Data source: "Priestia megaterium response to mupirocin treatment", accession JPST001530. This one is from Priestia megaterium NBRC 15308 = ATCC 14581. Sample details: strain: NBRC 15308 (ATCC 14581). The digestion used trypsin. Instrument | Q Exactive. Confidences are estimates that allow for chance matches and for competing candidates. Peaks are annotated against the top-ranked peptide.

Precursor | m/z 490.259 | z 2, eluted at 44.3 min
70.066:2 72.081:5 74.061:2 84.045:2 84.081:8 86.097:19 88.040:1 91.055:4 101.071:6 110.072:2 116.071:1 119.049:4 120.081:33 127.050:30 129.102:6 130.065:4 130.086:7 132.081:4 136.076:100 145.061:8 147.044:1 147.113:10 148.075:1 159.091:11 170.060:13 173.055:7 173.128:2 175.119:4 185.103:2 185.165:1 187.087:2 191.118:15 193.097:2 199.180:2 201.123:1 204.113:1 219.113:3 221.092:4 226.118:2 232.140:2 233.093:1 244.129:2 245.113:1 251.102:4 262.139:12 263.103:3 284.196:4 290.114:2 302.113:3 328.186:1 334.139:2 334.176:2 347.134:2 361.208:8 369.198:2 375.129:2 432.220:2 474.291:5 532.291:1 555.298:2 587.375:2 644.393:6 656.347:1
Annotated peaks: y1 147.113 | y2 262.139 | y3 361.208 | y4 474.291 | y5 587.375 | y6 644.393 | b2 173.055 | y1-H2O 129.102 | y1-NH3 130.086 | y2-H2O 244.129 | y2-NH3 245.113 | b4-H2O 375.129 | a2 145.061 | int YG-CO 193.097 | int YG 221.092 | int GLI 284.196 | int IVD 328.186 | int YGL 334.176 | V immonium 72.081 | K-NH3 immonium 84.081 | L/I immonium 86.097 | D immonium 88.040 | Y immonium 136.076
Putative peptide: GDYGLIVDK - 99%
Monoisotopic mass: 978.5022 Da
Share of listed intensity explained: 55%
Bond coverage: 7 of 8
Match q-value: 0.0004
Taxon: Priestia megaterium
Stretches of unproven order: G1-D2